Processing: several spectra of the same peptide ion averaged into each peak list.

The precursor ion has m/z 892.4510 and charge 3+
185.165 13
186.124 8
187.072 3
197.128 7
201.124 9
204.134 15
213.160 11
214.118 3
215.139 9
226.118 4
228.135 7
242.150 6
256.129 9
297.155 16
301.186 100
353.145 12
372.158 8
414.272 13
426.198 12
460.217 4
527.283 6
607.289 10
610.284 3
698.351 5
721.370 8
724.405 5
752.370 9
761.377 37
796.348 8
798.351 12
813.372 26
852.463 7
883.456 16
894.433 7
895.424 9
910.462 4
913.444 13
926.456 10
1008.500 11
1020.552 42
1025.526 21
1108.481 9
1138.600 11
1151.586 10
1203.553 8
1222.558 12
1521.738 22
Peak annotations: 185.165 [a2]; 186.124 [y2-H2O]; 187.072 [internal-DA]; 204.134 [y2]; 213.160 [b2]; 256.129 [internal-PGT]; 297.155 [internal-PAQ]; 301.186 [y3]; 372.158 [internal-DAQG]; 414.272 [y4]; 460.217 [internal-PAQY]; 527.283 [b5]; 607.289 [internal-PAQYF]; 698.351 [b7]; 724.405 [y6]; 752.370 [y14-H2O++]; 761.377 [y14++]; 796.348 [b8-NH3]; 813.372 [b8]; 852.463 [y7]; 894.433 [b9-H2O]; 895.424 [b9-NH3]; 1008.500 [b10-NH3]; 1020.552 [y9]; 1025.526 [b10]; 1151.586 [y10]; 1521.738 [y14]
Sequences that fit:
  IVDAQGNDVLI(+15.99)PGTDMPAQYFLPGK - 0.99
Share of listed intensity explained: 72% | Source protein: DNA-directed RNA polymerase subunit beta' (rpoC, P0A8T7) | Position in protein: 1080-1104 | Organism: Escherichia coli

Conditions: Origin (species): Escherichia coli. The fragmentation method was HCD.